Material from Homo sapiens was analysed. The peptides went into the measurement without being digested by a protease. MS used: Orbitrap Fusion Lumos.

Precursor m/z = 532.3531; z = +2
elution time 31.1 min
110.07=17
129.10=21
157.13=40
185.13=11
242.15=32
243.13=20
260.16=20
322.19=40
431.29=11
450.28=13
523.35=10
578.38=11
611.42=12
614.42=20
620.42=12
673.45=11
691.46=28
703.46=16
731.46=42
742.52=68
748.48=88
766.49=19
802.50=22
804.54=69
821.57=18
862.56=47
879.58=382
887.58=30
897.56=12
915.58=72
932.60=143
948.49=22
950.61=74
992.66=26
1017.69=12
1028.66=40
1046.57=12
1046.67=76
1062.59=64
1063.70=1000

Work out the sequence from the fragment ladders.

Taking the precursor at m/z 532.3531 with its charge of 2+, we get a neutral mass of 1062.692 Da.

y ions read from the C-terminal end; the starting point is water plus a proton (19.018):
y2 260.16: +241.14 = perhaps L/I + Q (order unknown)
y? 614.42: +354.26 = a gap that this step does not resolve
y? 742.52: +128.10 = K
y? 879.58: +137.06 = H
y? 992.66: +113.08 = L/I
From the last y ion up to MH+: 71.04 = A

b ladder (N-terminus first), start = proton (1.007):
b2 185.13: +184.12 = perhaps A + L/I (order unknown)
b3 322.19: +137.06 = H
b4 450.28: +128.09 = K
b5 578.38: +128.10 = K
b6 691.46: +113.08 = L/I
b7 804.54: +113.08 = L/I
b8 932.60: +128.06 = Q
From the last b ion to the whole peptide (MH+ - H2O): 113.09 = L/I

AIHKKILQL, calculated mass 1062.691 Da, is the peptide that was matched. Caveat: nothing in these steps tells L from I.

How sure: confident
Annotation:
260.16	y(2)
614.42	y(5)
742.52	y(6)
879.58	y(7)
992.66	y(8)
185.13	b(2)
322.19	b(3)
450.28	b(4)
578.38	b(5)
691.46	b(6)
804.54	b(7)
932.60	b(8)
242.15	y(2)-H2O
243.13	y(2)-NH3
673.45	b(6)-H2O
915.58	b(8)-NH3
157.13	a(2)
523.35	precursor-H2O++
1063.70	precursor
110.07	immonium H